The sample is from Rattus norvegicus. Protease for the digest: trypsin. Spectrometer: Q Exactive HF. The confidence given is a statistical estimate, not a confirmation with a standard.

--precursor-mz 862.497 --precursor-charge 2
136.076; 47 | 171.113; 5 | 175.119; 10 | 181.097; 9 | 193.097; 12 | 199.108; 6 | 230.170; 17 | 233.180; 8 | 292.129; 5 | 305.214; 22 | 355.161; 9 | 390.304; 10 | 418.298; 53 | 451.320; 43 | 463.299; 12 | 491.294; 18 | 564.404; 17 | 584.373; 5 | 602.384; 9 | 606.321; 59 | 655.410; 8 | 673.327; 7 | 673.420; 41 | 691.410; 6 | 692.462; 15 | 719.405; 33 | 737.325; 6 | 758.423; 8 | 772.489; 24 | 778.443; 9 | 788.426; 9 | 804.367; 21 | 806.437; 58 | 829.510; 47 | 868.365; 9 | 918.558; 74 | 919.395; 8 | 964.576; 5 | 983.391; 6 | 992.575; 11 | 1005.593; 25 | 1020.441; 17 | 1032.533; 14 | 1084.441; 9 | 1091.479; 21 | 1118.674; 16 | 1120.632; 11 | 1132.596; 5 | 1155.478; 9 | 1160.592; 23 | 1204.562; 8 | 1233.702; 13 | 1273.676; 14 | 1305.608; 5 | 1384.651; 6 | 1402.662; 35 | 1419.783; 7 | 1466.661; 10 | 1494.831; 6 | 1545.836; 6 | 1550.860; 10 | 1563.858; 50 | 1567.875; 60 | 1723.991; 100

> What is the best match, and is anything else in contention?
- (+304.21)-WDLSPEQIK(+304.21) (prob. 99%)

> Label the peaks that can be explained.
305.21 = intact tag, 355.16 = internal PEQ, 451.32 = y1+, 463.30 = a1+, 491.29 = b1+, 564.40 = y2+, 606.32 = b2+, 691.41 = a3+, 692.46 = y3+, 719.41 = b3+, 778.44 = a4+, 788.43 = b4-H2O+, 806.44 = b4+, 918.56 = y5+, 1005.59 = y6+, 1032.53 = b6+, 1118.67 = y7+, 1132.60 = a7+, 1160.59 = b7+, 1233.70 = y8+, 1273.68 = b8+, 1723.99 = p+

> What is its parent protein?
Neurolysin, mitochondrial (Nln, P42676), residues 50 to 58.

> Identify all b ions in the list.
b1, b2, b3, b4, b6, b7 and b8.